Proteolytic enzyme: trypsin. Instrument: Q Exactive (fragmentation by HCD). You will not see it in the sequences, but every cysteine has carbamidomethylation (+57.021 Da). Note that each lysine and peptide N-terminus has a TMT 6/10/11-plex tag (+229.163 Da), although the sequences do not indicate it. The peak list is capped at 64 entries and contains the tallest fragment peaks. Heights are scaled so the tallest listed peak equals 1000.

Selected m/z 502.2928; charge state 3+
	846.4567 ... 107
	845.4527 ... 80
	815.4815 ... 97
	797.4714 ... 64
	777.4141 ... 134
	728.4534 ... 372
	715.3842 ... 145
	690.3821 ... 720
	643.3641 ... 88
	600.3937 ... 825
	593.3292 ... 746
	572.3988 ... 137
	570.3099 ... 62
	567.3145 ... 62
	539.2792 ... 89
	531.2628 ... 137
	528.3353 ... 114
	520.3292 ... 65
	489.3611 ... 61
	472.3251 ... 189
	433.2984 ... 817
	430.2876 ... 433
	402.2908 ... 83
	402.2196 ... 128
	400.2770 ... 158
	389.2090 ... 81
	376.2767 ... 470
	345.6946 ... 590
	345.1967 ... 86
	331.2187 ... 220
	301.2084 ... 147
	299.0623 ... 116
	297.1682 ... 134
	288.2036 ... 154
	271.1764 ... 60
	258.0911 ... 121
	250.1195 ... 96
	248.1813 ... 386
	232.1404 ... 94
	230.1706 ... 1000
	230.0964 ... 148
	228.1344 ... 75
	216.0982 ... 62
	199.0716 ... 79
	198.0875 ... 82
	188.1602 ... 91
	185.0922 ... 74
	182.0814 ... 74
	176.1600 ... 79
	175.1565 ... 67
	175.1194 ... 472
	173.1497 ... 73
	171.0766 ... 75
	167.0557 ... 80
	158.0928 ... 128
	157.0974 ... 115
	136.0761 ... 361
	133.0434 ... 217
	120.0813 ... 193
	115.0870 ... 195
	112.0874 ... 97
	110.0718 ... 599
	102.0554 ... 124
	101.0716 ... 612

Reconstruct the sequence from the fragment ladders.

Neutral mass 1503.857 Da (precursor m/z 502.2928, 3+).

y series, C-terminal residue first, counted from water plus a proton (19.018):
y1 376.2767: +357.2589 = K(+229.16)
y2 433.2984: +57.0217 = G
y3 593.3292: +160.0308 = C(+57.02)
y4 690.3821: +97.0529 = P
y5 777.4141: +87.0320 = S
Step from the final y ion to the whole peptide (MH+): 727.45 = a gap of unknown composition

b ions read from the N-terminal end; the starting point is a proton (1.007):
b1 331.2187: +330.2114 = T with the terminal +229.16
b2 430.2876: +99.0689 = V
b4 600.3937: +170.1061 = possibly A + V, or G + L/I
b5 728.4534: +128.0597 = Q
b6 815.4815: +87.0281 = S

Together the steps give TV{170.1061}QSPCGK, with each open stretch written as its mass.

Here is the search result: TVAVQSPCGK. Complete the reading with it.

- AV: calculated 170.106, observed 170.1061
Peptide mass: 1503.848 Da (calculated).

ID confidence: 0.99
Assigned peaks: 230.1706 -> cleaved tag, 600.3937 -> b4, 433.2984 -> y2, 593.3292 -> y3, 690.3821 -> y4, 101.0716 -> Q immonium, 345.6946 -> y4^2, 376.2767 -> y1, 430.2876 -> b2, 728.4534 -> b5, 331.2187 -> b1, 133.0434 -> C(cam) immonium, 230.0964 -> int PC-CO, 572.3988 -> a4, 297.1682 -> y3^2, 777.4141 -> y5, 258.0911 -> int PC, 157.0974 -> int SP-CO, 815.4815 -> b6, 402.2908 -> a2, 198.0875 -> int QS-H2O, 389.2090 -> y5^2, 228.1344 -> int VQ, 185.0922 -> int SP, 797.4714 -> b6-H2O, 216.0982 -> int QS